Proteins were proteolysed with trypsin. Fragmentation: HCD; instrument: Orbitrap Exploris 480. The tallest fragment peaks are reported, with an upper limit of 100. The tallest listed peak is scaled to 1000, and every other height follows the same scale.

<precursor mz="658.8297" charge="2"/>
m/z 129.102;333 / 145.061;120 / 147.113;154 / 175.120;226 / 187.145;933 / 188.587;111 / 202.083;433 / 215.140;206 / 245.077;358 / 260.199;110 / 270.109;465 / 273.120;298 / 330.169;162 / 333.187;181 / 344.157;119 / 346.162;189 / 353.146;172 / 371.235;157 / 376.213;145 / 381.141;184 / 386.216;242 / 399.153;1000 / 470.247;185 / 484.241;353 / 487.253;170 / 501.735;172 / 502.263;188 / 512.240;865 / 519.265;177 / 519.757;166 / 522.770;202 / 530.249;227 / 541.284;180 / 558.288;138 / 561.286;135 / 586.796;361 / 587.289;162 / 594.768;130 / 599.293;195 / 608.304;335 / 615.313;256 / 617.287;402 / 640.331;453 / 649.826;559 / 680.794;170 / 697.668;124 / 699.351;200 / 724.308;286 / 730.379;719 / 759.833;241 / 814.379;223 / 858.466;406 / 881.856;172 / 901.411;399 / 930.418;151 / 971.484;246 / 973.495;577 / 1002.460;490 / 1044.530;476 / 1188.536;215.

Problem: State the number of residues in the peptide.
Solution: 13 amino acid residues.

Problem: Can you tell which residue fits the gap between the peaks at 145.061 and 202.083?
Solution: For a gap of 57.022, the match is glycine (G), with residue mass 57.021.

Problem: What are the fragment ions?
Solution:
mz,ion
346.162,y3 +PET
502.263,y4 +R
617.287,y5 +D
730.379,y6 +I
858.466,y7 +K
973.495,y8 +D
487.253,y8²⁺
1044.530,y9 +A
522.770,y9²⁺
558.288,y10²⁺ +A
586.796,y11²⁺ +G
615.313,y12²⁺ +G
145.061,b2 +SG
202.083,b3 +G
273.120,b4 +A
344.157,b5 +A
587.289,b7 +DK
971.484,b10 +IDR
599.293,b12²⁺ +PE
649.826,prec-H2O²⁺

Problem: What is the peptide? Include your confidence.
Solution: SGGAADKIDRPET
Confidence in the match: near certain
Likely co-fragmented peptide: TLDEASGDGETSDSAAHASR (3+), giving y1 175.120, b2 215.140, b3 330.169, y3 333.187, y4 470.247, b5 530.249, y5 541.284, y7 699.351, y8 814.379, y9 901.411, y10 1002.460